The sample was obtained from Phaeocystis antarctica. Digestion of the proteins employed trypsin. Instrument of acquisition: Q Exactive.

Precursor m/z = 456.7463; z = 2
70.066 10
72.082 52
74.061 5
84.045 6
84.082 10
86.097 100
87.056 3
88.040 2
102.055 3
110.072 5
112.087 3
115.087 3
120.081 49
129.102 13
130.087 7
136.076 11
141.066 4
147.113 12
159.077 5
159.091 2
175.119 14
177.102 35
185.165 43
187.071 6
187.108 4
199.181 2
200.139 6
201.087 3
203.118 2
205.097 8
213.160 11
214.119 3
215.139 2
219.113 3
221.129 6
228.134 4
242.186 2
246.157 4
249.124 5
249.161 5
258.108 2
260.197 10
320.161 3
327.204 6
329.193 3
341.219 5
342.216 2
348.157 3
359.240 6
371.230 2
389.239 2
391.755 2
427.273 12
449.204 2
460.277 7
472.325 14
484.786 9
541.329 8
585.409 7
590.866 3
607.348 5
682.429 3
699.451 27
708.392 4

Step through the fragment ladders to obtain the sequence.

The precursor appears at m/z 456.7463 with charge 2+; its neutral mass is 911.478 Da.

y ladder, starting at 19.018 for water plus a proton, read from the C-terminus:
y1 147.113: +128.095 = K
y2 260.197: +113.084 = L/I
y3 389.239: +129.042 = E
y4 460.277: +71.038 = A
y5 607.348: +147.071 = F
y6 708.392: +101.044 = T
Delta mass, final y ion to intact peptide (MH+): 204.09 = possibly F + G

Combined: <204.09>TFAELK. These steps give only the mass of each gap. Read L as L or I.

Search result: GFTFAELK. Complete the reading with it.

204.09 = GF (calculated 204.090)
Its calculated mass is 911.475 Da, and the precursor gives 911.478.

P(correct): 99%
Peaks accounted for:
74.06: immonium T
84.05: immonium E-H2O
84.08: immonium K-NH3
86.10: immonium L/I
102.06: immonium E
120.08: immonium F
129.10: y1-H2O
130.09: y1-NH3
147.11: y1
177.10: a2
205.10: b2
242.19: y2-H2O
260.20: y2
320.16: int TFA
348.16: int FAE
371.23: y3-H2O
389.24: y3
449.20: int TFAE
460.28: y4
607.35: y5
708.39: y6
Probable second peptide in the scan: LVNLLIAR/2 at m/z 456.31, with y1 175.12, b2 213.16, y2 246.16, b3 327.20, y3 359.24, y4 472.33, y5 585.41, y6 699.45